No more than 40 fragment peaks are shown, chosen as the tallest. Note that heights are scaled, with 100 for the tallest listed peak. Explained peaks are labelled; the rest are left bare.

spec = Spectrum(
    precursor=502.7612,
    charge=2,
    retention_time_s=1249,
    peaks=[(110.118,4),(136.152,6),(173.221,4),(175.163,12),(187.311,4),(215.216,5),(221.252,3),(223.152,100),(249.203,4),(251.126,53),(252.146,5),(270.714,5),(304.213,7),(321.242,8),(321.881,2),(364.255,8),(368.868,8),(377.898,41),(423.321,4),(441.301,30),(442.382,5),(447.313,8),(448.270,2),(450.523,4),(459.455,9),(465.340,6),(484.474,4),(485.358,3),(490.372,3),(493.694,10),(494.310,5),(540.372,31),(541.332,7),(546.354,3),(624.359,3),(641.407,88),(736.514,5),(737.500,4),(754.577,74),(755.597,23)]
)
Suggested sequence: SYLTVHER, probability 60%

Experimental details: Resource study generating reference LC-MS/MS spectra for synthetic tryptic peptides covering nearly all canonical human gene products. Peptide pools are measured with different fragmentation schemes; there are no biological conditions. Sample conditions: run type: standard. Fragmentation method: HCD. Origin: chemical peptide synthesis.